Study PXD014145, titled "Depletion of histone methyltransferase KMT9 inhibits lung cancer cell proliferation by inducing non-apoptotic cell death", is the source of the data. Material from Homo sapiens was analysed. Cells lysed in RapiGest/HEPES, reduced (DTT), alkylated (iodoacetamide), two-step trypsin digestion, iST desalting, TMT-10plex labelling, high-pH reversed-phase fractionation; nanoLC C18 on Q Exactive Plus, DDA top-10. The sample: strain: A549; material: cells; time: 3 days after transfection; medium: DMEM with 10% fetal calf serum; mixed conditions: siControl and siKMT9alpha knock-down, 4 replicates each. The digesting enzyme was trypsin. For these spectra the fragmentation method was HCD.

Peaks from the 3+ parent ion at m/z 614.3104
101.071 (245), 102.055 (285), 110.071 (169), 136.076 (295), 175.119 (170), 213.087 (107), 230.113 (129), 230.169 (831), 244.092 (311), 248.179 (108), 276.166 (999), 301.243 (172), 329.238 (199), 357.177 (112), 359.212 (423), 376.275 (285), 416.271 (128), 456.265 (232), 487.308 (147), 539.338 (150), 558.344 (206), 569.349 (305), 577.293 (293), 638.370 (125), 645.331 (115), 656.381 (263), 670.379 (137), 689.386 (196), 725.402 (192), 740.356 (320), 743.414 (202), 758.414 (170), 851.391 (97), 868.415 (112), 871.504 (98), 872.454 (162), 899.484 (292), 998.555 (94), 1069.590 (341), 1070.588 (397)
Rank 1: (tmt)-EPLSSETQYSVDTR (0.99)
Theoretical neutral mass: 1839.9053 Da | Precursor error: +2.2 ppm | Intensity explained: 59% | Bond coverage: 11 of 13 | Measured neutral mass: 1839.909 Da
Marked peaks:
175.119 y(1)
276.166 y(2)
577.293 y(5)
740.356 y(6)
868.415 y(7)
359.212 b(1)
456.265 b(2)
569.349 b(3)
656.381 b(4)
743.414 b(5)
872.454 b(6)
851.391 y(7)-17
638.370 b(4)-18
725.402 b(5)-18
230.113 int. TQ
101.071 imm. Q
102.055 imm. E
136.076 imm. Y
230.169 whole tag
Another precursor seems to contribute: (tmt)-VSAAMYK(tmt) (2+), giving y(1) 376.275, b(2) 416.271, b(3) 487.308, y(2) 539.338, b(4) 558.344, y(3) 670.379, b(5) 689.386, y(6) 899.484